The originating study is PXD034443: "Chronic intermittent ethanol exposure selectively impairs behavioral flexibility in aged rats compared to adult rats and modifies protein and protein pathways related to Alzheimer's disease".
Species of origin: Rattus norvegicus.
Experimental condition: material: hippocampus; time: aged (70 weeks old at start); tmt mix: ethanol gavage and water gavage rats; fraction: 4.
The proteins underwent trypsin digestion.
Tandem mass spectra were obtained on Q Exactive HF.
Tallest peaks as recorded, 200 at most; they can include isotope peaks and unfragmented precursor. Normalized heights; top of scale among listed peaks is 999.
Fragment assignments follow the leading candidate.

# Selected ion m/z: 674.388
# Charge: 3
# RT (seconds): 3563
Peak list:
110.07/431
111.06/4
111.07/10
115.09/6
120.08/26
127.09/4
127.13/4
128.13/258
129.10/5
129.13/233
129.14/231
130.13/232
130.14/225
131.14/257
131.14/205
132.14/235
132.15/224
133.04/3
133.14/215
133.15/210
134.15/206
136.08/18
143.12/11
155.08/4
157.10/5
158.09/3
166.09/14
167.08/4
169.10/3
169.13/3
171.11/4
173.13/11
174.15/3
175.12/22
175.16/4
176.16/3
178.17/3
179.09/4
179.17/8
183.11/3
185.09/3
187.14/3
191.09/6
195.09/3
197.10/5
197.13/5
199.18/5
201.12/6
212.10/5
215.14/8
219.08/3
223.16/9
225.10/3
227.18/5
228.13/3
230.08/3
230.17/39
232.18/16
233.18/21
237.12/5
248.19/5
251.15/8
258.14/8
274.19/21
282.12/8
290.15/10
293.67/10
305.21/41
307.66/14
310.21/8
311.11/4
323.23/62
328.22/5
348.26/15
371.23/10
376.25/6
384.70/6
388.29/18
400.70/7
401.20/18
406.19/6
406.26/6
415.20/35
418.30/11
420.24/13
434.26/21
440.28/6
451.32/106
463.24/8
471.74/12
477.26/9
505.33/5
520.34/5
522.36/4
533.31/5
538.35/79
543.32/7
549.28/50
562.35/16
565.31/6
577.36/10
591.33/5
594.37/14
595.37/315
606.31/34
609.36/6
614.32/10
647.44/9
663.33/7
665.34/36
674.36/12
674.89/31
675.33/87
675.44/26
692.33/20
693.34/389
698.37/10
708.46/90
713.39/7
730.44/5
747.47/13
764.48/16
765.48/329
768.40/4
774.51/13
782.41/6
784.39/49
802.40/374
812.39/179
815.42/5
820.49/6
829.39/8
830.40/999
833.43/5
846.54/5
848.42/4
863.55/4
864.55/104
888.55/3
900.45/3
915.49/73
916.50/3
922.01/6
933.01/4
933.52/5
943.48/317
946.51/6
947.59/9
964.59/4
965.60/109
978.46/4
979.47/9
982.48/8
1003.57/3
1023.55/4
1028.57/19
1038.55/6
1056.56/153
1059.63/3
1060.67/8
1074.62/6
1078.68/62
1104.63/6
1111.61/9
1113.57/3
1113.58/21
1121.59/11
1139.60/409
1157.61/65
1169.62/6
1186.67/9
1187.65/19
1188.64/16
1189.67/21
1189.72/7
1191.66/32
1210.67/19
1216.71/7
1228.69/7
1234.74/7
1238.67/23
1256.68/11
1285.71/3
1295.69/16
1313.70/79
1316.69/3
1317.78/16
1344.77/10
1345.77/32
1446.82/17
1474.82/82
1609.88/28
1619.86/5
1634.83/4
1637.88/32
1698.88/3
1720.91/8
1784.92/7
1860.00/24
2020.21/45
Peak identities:
830.40  b5
110.07  Imm-H
1139.60  b8-H2O
693.34  b4
802.40  a5
765.48  y5
943.48  b6
595.37  y3
128.13  tag reporter
131.14  tag reporter
132.14  tag reporter
129.13  tag reporter
130.13  tag reporter
129.14  tag reporter
130.14  tag reporter
132.15  tag reporter
133.14  tag reporter
133.15  tag reporter
134.15  tag reporter
131.14  tag reporter
812.39  b5-H2O
1056.56  b7
965.60  y7
451.32  y1
864.55  y6
708.46  y4
1313.70  b10
538.35  y2
915.49  a6
1157.61  b8
1078.68  y8
549.28  b2
305.21  tag ion
665.34  a4
606.31  b3
1238.67  b9-H2O
434.26  b1
1028.57  a7
1295.69  b10-H2O
747.47  y5-H2O
1256.68  b9
143.12  int(GI-CO)
173.13  int(TV-CO)
577.36  y3-H2O
371.23  int(LTVG)
111.07  Imm-H isotope
947.59  y7-H2O
223.16  int(HI-CO)
310.21  int(ILT-H2O)
215.14  int(LT)
258.14  int(TVG)
251.15  int(HI)
282.12  int(GSH)
463.24  b6-H2O++
1060.67  y8-H2O
1228.69  a9
201.12  int(TV)
1038.55  b7-H2O
406.26  a1
197.13  int(LT-H2O)
846.54  y6-H2O
328.22  int(ILT)
157.10  int(VG)
197.10  int(SH-CO)
227.18  int(IL)
520.34  y2-H2O
129.10  int(VG-CO)
199.18  int(IL-CO)
171.11  int(GI)
127.13  tag reporter
187.14  int(LT-CO)
183.11  int(TV-H2O)
228.13  int(GIG)
1285.71  a10
225.10  int(SH)
Hits:
* (+304.21)-EDGSHILTVGIGSK(+304.21) 0.99
Modified residues: a TMTpro tag on the N-terminus and a TMTpro tag on K14
Intensity explained: 84%
Backbone bonds with an ion: 13 of 13
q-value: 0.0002